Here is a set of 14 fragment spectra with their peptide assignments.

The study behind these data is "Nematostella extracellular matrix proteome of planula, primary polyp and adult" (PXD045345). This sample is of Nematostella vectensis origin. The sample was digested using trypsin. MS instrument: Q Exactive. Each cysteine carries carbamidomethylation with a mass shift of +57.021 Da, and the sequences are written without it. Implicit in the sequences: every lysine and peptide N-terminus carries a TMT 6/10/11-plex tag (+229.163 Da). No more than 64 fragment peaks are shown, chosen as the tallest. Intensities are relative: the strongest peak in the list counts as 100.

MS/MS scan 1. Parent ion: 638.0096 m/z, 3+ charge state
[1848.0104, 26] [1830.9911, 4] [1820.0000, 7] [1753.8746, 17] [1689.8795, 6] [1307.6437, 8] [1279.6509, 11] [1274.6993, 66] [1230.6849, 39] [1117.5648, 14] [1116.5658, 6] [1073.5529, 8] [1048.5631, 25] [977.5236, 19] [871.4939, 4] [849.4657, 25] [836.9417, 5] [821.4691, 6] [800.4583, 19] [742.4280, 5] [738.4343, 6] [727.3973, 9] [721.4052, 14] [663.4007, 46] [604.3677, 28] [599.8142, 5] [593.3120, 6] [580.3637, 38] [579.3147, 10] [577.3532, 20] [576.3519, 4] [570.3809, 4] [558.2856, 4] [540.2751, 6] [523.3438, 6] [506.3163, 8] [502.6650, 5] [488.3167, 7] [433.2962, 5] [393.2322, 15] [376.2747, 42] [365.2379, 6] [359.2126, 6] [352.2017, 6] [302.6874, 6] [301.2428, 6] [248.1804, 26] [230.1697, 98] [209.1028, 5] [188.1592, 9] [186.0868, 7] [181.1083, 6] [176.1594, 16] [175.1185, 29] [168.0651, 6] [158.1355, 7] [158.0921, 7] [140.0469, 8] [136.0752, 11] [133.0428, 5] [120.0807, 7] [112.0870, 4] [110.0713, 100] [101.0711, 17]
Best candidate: YLASGQQAHM(ox)GFK
Chance of being right: 0.99
Mass error: -0.5 ppm
Protein match: Cilia- and flagella-associated protein 52 (NEMVEDRAFT_v1g84810, A7RKM0)
Taxon: Nematostella vectensis
Assignments: 101.0711 (Q immonium), 110.0713 (H immonium), 120.0807 (F immonium), 136.0752 (Y immonium), 230.1697 (intact tag), 365.2379 (a1), 376.2747 (y1), 393.2322 (b1), 506.3163 (b2), 523.3438 (y2), 577.3532 (b3), 580.3637 (y3), 593.3120 (b9(2+)), 663.4007 (y4-64), 721.4052 (b5), 727.3973 (y4), 800.4583 (y5-64), 821.4691 (a6), 849.4657 (b6), 871.4939 (y6-64), 977.5236 (b7), 1048.5631 (b8)

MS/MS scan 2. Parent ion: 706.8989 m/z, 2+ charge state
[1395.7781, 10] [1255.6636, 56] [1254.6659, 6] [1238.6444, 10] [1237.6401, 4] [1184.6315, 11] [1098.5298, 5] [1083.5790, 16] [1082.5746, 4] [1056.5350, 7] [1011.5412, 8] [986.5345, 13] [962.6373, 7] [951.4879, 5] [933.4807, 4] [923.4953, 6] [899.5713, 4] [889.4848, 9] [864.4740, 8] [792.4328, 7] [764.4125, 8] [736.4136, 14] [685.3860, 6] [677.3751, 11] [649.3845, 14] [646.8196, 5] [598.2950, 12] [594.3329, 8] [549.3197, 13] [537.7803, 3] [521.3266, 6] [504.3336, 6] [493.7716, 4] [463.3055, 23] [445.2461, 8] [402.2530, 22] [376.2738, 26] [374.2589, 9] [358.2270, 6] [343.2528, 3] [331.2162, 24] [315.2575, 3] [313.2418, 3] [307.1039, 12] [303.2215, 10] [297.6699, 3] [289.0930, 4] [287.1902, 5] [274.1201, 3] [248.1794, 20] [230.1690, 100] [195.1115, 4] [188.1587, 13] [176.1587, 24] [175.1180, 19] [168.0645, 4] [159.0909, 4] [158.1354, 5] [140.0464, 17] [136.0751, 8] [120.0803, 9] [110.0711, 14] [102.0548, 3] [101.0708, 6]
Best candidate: TAFQSWSK
Chance of being right: 0.99
Mass error: -2.3 ppm
Protein match: Aldehyde dehydrogenase domain-containing protein (NEMVEDRAFT_v1g235302, A7SDD6)
Taxon: Nematostella vectensis
Assignments: 101.0708 (Q immonium), 120.0803 (F immonium), 159.0909 (W immonium), 230.1690 (intact tag), 303.2215 (a1), 331.2162 (b1), 374.2589 (a2), 376.2738 (y1), 402.2530 (b2), 463.3055 (y2), 521.3266 (a3), 549.3197 (b3), 649.3845 (y3), 677.3751 (b4), 736.4136 (y4), 764.4125 (b5), 864.4740 (y5), 1011.5412 (y6), 1082.5746 (y7)

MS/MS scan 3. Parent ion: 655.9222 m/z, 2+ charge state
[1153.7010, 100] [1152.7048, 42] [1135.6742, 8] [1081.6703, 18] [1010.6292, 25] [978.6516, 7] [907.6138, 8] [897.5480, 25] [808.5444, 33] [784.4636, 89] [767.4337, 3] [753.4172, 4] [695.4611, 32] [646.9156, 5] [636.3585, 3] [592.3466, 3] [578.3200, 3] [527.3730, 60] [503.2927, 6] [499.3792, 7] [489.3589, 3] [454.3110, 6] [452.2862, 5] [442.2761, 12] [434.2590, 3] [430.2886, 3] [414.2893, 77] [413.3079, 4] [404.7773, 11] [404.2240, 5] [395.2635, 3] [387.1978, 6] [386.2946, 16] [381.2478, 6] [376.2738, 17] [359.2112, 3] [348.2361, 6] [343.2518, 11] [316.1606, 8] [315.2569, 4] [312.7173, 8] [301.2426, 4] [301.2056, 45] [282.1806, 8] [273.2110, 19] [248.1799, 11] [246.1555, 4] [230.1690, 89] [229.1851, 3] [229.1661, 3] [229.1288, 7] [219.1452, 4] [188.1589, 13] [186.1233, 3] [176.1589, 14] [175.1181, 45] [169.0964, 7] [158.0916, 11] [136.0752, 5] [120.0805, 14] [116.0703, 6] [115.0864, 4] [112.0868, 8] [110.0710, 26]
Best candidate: ALLPALVASAR
Chance of being right: 0.99
Mass error: +1.1 ppm
Protein match: TOG domain-containing protein (NEMVEDRAFT_v1g168356, A7SAH1)
Taxon: Nematostella vectensis
Assignments: 112.0868 (R-17 immonium), 158.0916 (y1-17), 169.0964 (int(PA)), 175.1181 (y1), 229.1288 (y2-17), 230.1690 (intact tag), 246.1555 (y2), 273.2110 (a1), 282.1806 (int(LPA)), 301.2056 (b1), 316.1606 (y3-17), 381.2478 (int(PALV)), 386.2946 (a2), 387.1978 (y4-17), 395.2635 (int(LLPA)), 404.2240 (y4), 414.2893 (b2), 452.2862 (int(PALVA)), 499.3792 (a3), 503.2927 (y5), 527.3730 (b3), 646.9156 (precursor-18(2+)), 695.4611 (b5), 767.4337 (y8-17), 784.4636 (y8), 808.5444 (b6), 897.5480 (y9), 907.6138 (b7), 978.6516 (b8), 1010.6292 (y10)

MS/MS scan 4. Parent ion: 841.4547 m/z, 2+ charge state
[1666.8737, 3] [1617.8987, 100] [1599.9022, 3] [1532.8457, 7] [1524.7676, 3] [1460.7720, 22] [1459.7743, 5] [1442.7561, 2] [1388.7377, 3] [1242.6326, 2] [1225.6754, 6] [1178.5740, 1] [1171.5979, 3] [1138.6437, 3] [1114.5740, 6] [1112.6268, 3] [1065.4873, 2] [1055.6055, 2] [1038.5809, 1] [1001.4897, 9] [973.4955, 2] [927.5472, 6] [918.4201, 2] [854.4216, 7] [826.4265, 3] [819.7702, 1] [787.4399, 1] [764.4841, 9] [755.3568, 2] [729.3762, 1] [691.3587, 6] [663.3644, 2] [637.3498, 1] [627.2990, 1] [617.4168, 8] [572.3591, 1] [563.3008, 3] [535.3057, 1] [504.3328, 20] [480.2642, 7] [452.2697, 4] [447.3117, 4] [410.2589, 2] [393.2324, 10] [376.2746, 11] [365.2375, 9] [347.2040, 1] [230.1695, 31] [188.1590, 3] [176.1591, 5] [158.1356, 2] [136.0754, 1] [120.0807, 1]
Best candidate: YSM(ox)QYFIGAK
Chance of being right: 0.99
Mass error: -0.2 ppm
Protein match: Perlecan-like protein (NEMVEDRAFT_v1g213715, A7SKK7)
Taxon: Nematostella vectensis
Assignments: 120.0807 (F immonium), 136.0754 (Y immonium), 230.1695 (intact tag), 365.2375 (a1), 376.2746 (y1), 393.2324 (b1), 447.3117 (y2), 452.2697 (a2), 480.2642 (b2), 504.3328 (y3), 563.3008 (b3-64), 617.4168 (y4), 627.2990 (b3), 691.3587 (b4-64), 755.3568 (b4), 764.4841 (y5), 854.4216 (b5-64), 918.4201 (b5), 927.5472 (y6), 1001.4897 (b6-64), 1038.5809 (y7-17), 1055.6055 (y7), 1065.4873 (b6), 1114.5740 (b7-64), 1138.6437 (y8-64), 1171.5979 (b8-64), 1178.5740 (b7), 1225.6754 (y9-64), 1242.6326 (b9-64)

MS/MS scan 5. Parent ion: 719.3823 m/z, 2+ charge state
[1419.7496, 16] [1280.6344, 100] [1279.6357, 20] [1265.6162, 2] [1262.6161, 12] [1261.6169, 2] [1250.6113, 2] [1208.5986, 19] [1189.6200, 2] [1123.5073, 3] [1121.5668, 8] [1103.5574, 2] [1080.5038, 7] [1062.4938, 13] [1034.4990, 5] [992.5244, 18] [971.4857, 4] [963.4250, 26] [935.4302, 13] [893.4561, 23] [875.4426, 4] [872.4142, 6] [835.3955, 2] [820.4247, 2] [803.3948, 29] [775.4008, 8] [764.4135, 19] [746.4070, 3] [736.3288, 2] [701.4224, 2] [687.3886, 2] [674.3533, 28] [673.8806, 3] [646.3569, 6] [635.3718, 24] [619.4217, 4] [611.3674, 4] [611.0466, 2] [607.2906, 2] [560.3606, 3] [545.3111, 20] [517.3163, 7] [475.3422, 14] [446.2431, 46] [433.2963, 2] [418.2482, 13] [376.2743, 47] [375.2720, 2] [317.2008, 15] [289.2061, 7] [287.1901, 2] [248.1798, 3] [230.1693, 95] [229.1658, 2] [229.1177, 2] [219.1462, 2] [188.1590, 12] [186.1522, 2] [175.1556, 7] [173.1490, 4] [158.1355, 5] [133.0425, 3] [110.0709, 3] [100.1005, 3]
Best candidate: SEVEECVK
Chance of being right: 0.90
Mass error: -6.0 ppm
Protein match: Sema domain-containing protein (NEMVEDRAFT_v1g244107, A7SBD7)
Taxon: Nematostella vectensis
Assignments: 133.0425 (C(cam) immonium), 229.1177 (int(EV)), 230.1693 (intact tag), 289.2061 (a1), 317.2008 (b1), 376.2743 (y1), 418.2482 (a2), 446.2431 (b2), 475.3422 (y2), 517.3163 (a3), 545.3111 (b3), 635.3718 (y3), 646.3569 (a4), 674.3533 (b4), 746.4070 (y4-18), 764.4135 (y4), 775.4008 (a5), 803.3948 (b5), 875.4426 (y5-18), 893.4561 (y5), 935.4302 (a6), 963.4250 (b6), 992.5244 (y6), 1034.4990 (a7), 1062.4938 (b7), 1103.5574 (y7-18), 1121.5668 (y7)

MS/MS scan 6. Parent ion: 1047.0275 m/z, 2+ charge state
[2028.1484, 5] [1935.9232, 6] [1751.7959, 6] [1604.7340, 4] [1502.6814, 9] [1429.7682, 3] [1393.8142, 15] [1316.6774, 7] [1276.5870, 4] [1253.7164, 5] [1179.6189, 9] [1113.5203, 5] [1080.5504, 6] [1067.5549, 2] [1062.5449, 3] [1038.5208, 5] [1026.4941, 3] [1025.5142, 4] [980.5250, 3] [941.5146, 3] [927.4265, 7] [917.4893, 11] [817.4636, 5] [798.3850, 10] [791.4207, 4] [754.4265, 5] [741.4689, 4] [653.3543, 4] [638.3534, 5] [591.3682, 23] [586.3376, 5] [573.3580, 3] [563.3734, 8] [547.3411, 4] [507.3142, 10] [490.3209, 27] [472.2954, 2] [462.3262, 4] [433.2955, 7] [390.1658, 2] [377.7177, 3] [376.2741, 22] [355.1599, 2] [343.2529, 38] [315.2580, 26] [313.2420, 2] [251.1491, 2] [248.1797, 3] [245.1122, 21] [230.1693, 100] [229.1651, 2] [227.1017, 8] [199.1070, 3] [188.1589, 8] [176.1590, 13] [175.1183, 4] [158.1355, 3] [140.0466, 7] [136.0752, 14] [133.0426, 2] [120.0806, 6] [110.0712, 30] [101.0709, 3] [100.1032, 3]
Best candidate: IFTPEYSVECMMK
Chance of being right: 0.99
Mass error: -2.1 ppm
Protein match: C-factor (NEMVEDRAFT_v1g95288, A7RW42)
Taxon: Nematostella vectensis
Assignments: 120.0806 (F immonium), 133.0426 (C(cam) immonium), 136.0752 (Y immonium), 199.1070 (int(TP)), 227.1017 (int(PE)), 230.1693 (intact tag), 315.2580 (a1), 343.2529 (b1), 376.2741 (y1), 390.1658 (int(PEY)), 462.3262 (a2), 490.3209 (b2), 507.3142 (y2), 563.3734 (a3), 573.3580 (b3-18), 591.3682 (b3), 638.3534 (y3), 798.3850 (y4), 817.4636 (b5), 927.4265 (y5), 980.5250 (b6), 1026.4941 (y6), 1038.5208 (precursor-17(2+)), 1067.5549 (b7), 1113.5203 (y7), 1276.5870 (y8), 1502.6814 (y10)

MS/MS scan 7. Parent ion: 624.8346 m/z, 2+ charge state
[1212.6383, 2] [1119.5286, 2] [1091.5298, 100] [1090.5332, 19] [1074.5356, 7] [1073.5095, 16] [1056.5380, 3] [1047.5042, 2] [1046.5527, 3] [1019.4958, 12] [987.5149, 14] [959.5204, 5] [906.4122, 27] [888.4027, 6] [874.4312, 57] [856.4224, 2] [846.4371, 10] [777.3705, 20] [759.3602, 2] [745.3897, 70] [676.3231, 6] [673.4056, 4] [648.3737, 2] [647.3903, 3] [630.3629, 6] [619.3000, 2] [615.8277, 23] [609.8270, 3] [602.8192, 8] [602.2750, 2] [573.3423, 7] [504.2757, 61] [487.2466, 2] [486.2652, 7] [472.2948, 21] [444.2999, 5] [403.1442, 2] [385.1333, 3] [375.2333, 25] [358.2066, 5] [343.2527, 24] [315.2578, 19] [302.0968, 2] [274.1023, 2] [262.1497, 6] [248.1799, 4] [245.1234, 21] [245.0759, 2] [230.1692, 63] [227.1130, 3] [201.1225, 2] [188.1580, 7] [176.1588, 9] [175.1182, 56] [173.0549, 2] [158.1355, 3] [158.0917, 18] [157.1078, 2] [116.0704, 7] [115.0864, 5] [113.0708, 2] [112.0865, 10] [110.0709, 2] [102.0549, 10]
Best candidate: IETGDELSR
Chance of being right: 0.99
Mass error: -1.1 ppm
Protein match: Coactosin-like protein (NEMVEDRAFT_v1g170922, A7SI89)
Taxon: Nematostella vectensis
Assignments: 102.0549 (E immonium), 112.0865 (R-17 immonium), 157.1078 (y1-18), 158.0917 (y1-17), 173.0549 (int(GD)), 175.1182 (y1), 201.1225 (int(LS)), 230.1692 (intact tag), 245.0759 (int(DE)), 245.1234 (y2-17), 262.1497 (y2), 274.1023 (int(TGD)), 302.0968 (int(GDE)), 315.2578 (a1), 343.2527 (b1), 358.2066 (y3-17), 375.2333 (y3), 403.1442 (int(ETGD)), 444.2999 (a2), 472.2948 (b2), 486.2652 (y4-18), 487.2466 (y4-17), 504.2757 (y4), 573.3423 (b3), 602.2750 (y5-17), 615.8277 (precursor-18(2+)), 619.3000 (y5), 630.3629 (b4), 676.3231 (y6), 745.3897 (b5), 759.3602 (y7-18), 777.3705 (y7), 846.4371 (a6), 856.4224 (b6-18), 874.4312 (b6), 888.4027 (y8-18), 906.4122 (y8), 959.5204 (a7), 987.5149 (b7), 1056.5380 (b8-18)

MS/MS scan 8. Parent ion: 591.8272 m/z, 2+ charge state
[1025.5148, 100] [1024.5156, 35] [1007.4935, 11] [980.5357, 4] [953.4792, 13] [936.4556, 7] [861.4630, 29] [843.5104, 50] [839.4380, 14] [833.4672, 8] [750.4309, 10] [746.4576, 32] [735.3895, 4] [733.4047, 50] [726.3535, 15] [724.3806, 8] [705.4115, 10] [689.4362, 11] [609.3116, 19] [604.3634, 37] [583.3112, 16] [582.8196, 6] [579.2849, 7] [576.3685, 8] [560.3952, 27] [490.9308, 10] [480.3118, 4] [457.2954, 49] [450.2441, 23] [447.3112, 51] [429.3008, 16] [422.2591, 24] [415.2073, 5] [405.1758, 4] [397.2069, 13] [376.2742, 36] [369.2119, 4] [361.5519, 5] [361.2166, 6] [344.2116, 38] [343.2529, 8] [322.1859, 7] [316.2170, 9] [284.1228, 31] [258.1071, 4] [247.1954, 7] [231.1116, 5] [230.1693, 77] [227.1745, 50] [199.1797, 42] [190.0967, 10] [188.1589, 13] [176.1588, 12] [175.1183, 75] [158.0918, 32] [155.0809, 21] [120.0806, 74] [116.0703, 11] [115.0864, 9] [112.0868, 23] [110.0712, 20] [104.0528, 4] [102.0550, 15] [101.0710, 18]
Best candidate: NLFEQFR
Chance of being right: 0.99
Mass error: +0.2 ppm
Protein match: Phospholipid-transporting ATPase (NEMVEDRAFT_v1g115237, A7SEC6)
Taxon: Nematostella vectensis
Assignments: 101.0710 (Q immonium), 102.0550 (E immonium), 112.0868 (R-17 immonium), 120.0806 (F immonium), 158.0918 (y1-17), 175.1183 (y1), 230.1693 (intact tag), 316.2170 (a1), 322.1859 (y2), 344.2116 (b1), 405.1758 (int(FEQ)), 429.3008 (a2), 450.2441 (y3), 457.2954 (b2), 576.3685 (a3), 579.2849 (y4), 582.8196 (precursor-18(2+)), 583.3112 (precursor-17(2+)), 604.3634 (b3), 705.4115 (a4), 726.3535 (y5), 733.4047 (b4), 833.4672 (a5), 839.4380 (y6), 861.4630 (b5)

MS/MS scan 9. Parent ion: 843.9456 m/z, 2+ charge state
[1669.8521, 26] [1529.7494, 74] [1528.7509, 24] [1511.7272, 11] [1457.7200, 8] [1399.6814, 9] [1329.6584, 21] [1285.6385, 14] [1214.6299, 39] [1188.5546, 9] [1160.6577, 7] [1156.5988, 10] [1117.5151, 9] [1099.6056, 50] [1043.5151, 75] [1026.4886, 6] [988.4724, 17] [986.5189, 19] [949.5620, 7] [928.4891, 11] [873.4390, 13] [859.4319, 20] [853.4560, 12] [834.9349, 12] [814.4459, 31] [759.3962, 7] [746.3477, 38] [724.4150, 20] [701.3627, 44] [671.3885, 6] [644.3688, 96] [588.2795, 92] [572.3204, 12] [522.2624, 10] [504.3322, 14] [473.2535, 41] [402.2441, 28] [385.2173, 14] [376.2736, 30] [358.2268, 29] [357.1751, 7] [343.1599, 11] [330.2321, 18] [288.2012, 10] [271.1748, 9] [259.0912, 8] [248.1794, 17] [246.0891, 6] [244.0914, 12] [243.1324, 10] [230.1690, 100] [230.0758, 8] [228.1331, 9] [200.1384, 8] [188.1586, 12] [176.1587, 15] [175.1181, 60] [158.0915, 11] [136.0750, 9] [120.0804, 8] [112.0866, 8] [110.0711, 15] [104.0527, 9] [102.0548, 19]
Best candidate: QDDILNDLENLR
Chance of being right: 0.99
Mass error: -1.2 ppm
Protein match: AIMP2 thioredoxin-like domain-containing protein (NEMVEDRAFT_v1g240787, A7RUH6)
Taxon: Nematostella vectensis
Assignments: 102.0548 (E immonium), 112.0866 (R-17 immonium), 158.0915 (y1-17), 175.1181 (y1), 200.1384 (int(LN-28)), 228.1331 (int(LN)), 230.0758 (int(ND)), 230.1690 (intact tag), 243.1324 (int(LE)), 244.0914 (int(EN)), 271.1748 (y2-17), 288.2012 (y2), 330.2321 (a1), 343.1599 (int(LND)), 357.1751 (int(LEN)), 358.2268 (b1), 385.2173 (y3-17), 402.2441 (y3), 473.2535 (b2), 588.2795 (b3), 644.3688 (y5), 701.3627 (b4), 759.3962 (y6), 814.4459 (b5), 834.9349 (precursor-18(2+)), 873.4390 (y7), 928.4891 (b6), 986.5189 (y8), 1026.4886 (b7-17), 1043.5151 (b7), 1099.6056 (y9), 1156.5988 (b8), 1214.6299 (y10), 1285.6385 (b9), 1329.6584 (y11), 1399.6814 (b10)

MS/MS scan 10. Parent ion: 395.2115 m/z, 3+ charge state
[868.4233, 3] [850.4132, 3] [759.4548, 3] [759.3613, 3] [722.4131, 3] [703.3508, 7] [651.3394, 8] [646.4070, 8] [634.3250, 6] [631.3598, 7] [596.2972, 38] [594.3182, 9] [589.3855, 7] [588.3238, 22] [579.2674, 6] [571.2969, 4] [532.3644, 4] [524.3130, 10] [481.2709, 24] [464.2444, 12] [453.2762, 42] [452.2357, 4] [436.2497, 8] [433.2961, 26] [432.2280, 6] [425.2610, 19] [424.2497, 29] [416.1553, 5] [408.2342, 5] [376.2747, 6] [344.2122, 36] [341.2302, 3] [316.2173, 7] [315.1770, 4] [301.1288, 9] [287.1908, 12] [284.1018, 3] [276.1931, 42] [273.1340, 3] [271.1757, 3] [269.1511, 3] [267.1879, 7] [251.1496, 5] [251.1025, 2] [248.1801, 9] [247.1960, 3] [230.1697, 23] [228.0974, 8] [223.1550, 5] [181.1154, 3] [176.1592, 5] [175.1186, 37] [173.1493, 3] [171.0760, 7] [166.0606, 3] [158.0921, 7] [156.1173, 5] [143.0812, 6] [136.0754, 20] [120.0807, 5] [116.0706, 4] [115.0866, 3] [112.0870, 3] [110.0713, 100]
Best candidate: NHDYHIR
Chance of being right: 0.98
Mass error: +2.5 ppm
Assignments: 110.0713 (H immonium), 112.0870 (R-17 immonium), 136.0754 (Y immonium), 158.0921 (y1-17), 175.1186 (y1), 223.1550 (int(HI-28)), 230.1697 (intact tag), 251.1496 (int(HI)), 271.1757 (y2-17), 273.1340 (int(YH-28)), 301.1288 (int(YH)), 316.2173 (a1), 344.2122 (b1), 408.2342 (y3-17), 416.1553 (int(HDY)), 425.2610 (y3), 453.2762 (a2), 464.2444 (b2-17), 481.2709 (b2), 571.2969 (y4-17), 579.2674 (b3-17), 588.3238 (y4), 596.2972 (b3), 703.3508 (y5), 759.3613 (b4)

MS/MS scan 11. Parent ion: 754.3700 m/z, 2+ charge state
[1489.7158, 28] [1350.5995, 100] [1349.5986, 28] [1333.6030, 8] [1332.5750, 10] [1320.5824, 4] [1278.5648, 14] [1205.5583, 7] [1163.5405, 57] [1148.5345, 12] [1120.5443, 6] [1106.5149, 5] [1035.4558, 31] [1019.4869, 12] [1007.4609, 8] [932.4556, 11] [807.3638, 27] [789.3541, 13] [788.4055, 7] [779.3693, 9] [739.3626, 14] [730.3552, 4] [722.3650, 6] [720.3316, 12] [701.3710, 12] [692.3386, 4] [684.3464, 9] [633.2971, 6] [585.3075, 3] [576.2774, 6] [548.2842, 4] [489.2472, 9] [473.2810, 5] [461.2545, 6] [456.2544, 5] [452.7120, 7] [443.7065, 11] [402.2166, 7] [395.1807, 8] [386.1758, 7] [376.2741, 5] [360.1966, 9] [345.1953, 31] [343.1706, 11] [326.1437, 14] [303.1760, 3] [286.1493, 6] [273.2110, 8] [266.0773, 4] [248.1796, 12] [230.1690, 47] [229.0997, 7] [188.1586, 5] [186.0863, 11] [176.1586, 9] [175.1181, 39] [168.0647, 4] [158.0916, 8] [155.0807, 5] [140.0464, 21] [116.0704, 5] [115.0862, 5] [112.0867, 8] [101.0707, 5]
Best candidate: DGSSGSSPMLGQR
Chance of being right: 0.99
Mass error: -3.0 ppm
Protein match: CUB domain-containing protein (NEMVEDRAFT_v1g103168, A7S3E6)
Taxon: Nematostella vectensis
Assignments: 101.0707 (Q immonium), 112.0867 (R-17 immonium), 158.0916 (y1-17), 175.1181 (y1), 186.0863 (int(GQ)), 229.0997 (int(PM)), 230.1690 (intact tag), 286.1493 (y2-17), 303.1760 (y2), 343.1706 (y3-17), 345.1953 (b1), 360.1966 (y3), 402.2166 (b2), 456.2544 (y4-17), 461.2545 (a3), 473.2810 (y4), 489.2472 (b3), 548.2842 (a4), 576.2774 (b4), 633.2971 (b5), 684.3464 (y6-17), 692.3386 (a6), 701.3710 (y6), 720.3316 (b6), 779.3693 (a7), 788.4055 (y7), 789.3541 (b7-18), 807.3638 (b7), 932.4556 (y9), 1007.4609 (a9), 1019.4869 (y10), 1035.4558 (b9), 1106.5149 (y11), 1120.5443 (a10), 1148.5345 (b10), 1163.5405 (y12), 1205.5583 (b11)

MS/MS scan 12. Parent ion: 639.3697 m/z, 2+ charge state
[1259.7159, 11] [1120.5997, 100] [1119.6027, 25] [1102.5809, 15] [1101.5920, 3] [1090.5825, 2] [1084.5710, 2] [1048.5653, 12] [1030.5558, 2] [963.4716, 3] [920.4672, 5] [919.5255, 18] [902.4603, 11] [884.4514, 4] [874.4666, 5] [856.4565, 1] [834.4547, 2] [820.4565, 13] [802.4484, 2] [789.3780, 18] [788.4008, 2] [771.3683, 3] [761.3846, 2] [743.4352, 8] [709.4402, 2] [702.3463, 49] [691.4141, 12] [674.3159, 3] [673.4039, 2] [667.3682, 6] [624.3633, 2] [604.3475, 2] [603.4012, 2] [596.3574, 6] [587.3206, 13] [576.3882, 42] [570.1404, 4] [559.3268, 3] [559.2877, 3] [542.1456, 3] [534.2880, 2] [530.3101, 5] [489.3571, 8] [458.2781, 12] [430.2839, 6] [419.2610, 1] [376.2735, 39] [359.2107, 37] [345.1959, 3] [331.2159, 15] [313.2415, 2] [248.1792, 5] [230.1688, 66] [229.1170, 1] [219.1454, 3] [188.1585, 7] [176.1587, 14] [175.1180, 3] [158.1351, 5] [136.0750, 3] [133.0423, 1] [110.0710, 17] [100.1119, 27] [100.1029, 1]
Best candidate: EVEDSIK
Chance of being right: 0.99
Mass error: -2.5 ppm
Protein match: Talin (NEMVEDRAFT_v1g159935, A7RL15)
Taxon: Nematostella vectensis
Assignments: 229.1170 (int(VE)), 230.1688 (intact tag), 331.2159 (a1), 359.2107 (b1), 376.2735 (y1), 430.2839 (a2), 458.2781 (b2), 489.3571 (y2), 559.3268 (a3), 576.3882 (y3), 587.3206 (b3), 673.4039 (y4-18), 691.4141 (y4), 702.3463 (b4), 761.3846 (a5), 771.3683 (b5-18), 789.3780 (b5), 802.4484 (y5-18), 820.4565 (y5), 874.4666 (a6), 884.4514 (b6-18), 902.4603 (b6), 919.5255 (y6)

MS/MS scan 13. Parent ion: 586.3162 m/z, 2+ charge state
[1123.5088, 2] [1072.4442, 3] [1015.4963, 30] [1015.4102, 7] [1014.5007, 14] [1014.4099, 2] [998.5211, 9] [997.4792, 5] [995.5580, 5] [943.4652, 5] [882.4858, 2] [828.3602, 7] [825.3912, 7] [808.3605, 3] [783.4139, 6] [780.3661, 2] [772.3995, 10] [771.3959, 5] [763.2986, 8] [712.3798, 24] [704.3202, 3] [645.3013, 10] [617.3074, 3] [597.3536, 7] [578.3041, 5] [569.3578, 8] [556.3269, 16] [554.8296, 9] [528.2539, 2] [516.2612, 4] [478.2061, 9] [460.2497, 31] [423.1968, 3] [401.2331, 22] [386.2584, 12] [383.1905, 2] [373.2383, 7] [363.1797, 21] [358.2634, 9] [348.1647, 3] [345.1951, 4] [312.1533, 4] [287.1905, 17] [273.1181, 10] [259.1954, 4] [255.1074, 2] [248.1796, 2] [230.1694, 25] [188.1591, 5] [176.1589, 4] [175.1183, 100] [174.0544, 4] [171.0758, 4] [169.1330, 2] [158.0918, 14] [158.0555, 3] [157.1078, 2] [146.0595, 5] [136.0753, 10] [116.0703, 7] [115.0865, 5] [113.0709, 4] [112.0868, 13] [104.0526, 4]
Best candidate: GNPVDAVDR
Chance of being right: 0.99
Mass error: -1.5 ppm
Protein match: Phospholipase A2-like central domain-containing protein (NEMVEDRAFT_v1g105508, A7S5K1)
Taxon: Nematostella vectensis
Assignments: 112.0868 (R-17 immonium), 157.1078 (y1-18), 158.0918 (y1-17), 175.1183 (y1), 230.1694 (intact tag), 259.1954 (a1), 273.1181 (y2-17), 287.1905 (b1), 312.1533 (int(PVD)), 373.2383 (a2), 383.1905 (int(PVDA)), 401.2331 (b2), 460.2497 (y4), 569.3578 (a4), 597.3536 (b4), 712.3798 (b5), 771.3959 (y7), 783.4139 (b6), 882.4858 (b7)

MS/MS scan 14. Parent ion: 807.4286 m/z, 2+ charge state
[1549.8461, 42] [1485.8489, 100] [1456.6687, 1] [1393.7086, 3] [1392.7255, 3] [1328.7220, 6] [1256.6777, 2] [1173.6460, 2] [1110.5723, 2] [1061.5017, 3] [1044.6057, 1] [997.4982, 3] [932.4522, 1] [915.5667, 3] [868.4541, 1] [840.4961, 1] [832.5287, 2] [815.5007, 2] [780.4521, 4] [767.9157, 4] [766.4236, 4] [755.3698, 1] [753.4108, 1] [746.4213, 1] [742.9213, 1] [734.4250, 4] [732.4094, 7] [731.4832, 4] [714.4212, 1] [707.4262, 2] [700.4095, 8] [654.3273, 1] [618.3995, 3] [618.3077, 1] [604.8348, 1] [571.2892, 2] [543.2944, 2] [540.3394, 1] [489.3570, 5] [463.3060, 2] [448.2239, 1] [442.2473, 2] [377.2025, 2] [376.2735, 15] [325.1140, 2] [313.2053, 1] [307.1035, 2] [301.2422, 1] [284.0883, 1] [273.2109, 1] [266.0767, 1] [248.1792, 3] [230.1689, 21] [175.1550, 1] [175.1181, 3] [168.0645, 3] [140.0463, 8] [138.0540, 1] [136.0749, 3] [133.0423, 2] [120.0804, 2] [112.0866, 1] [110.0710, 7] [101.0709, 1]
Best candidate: M(ox)EEM(ox)TIEIK
Chance of being right: 0.90
Mass error: -1.9 ppm
Protein match: Uncharacterized protein (NEMVEDRAFT_v1g211132, A7SER3)
Taxon: Nematostella vectensis
Assignments: 230.1689 (intact tag), 376.2735 (y1), 377.2025 (b1), 442.2473 (b2-64), 489.3570 (y2), 571.2892 (b3-64), 618.3995 (y3), 731.4832 (y4), 815.5007 (y5-17), 832.5287 (y5), 915.5667 (y6-64), 932.4522 (b6-64), 1044.6057 (y7-64), 1061.5017 (b7-64), 1173.6460 (y8-64)